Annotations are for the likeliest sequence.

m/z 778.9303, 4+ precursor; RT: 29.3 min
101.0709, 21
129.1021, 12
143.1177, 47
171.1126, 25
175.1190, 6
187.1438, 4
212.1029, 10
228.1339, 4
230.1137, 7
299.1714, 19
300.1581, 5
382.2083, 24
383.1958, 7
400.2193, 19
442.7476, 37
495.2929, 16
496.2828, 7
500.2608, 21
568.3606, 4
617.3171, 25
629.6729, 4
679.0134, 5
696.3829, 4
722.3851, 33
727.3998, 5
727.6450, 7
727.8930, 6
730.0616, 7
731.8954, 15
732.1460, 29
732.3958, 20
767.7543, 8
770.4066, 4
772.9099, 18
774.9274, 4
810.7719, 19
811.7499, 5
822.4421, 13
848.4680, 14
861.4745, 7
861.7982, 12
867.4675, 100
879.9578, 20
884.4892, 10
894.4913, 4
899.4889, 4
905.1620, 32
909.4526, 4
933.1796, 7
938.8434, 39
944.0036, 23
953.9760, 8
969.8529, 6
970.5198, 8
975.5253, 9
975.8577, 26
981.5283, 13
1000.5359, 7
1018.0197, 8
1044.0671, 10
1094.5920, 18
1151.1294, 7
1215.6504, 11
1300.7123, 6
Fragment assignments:
101.0709  immonium Q
143.1177  a2
171.1126  b2
175.1190  y1
212.1029  QT-H2O internal
228.1339  VQ internal
230.1137  QT internal
299.1714  b3
300.1581  GIE internal
382.2083  b4-H2O
383.1958  b4-NH3
400.2193  b4
442.7476  y8++
495.2929  b5-H2O
500.2608  y9++
568.3606  y5
617.3171  y11++
629.6729  y17+++
696.3829  y19+++
722.3851  y13++
730.0616  y20+++
767.7543  y21+++
772.9099  y14++
810.7719  y22+++
822.4421  y15++
848.4680  y23+++
867.4675  y24+++
879.9578  y16++
884.4892  y8
905.1620  y25+++
938.8434  y26+++
944.0036  y17++
981.5283  y27+++
1044.0671  y19++
1094.5920  y20++
1151.1294  y21++
1215.6504  y22++
1300.7123  y24++
Leading candidate: AVQTIGIEITSIKDVTPIPHN(deam)GCRPPKAR
Reliability: 0.98
Formula: C136H230N40O41S; Cleavages seen: 19 of 28; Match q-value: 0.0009; Protein match: Small ribosomal subunit protein uS11 (rpsK, B2UNG4); Location: 153-181; Order not fixed by the main ion series: A1-V2, S11-I12, P17-I18, P19-H20, G22-R24, P25-A28

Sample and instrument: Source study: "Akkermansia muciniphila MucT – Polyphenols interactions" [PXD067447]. Organism of origin: Akkermansia muciniphila ATCC BAA-835. The protease used was trypsin. The instrument was Orbitrap Exploris 480, and the fragmentation method was HCD.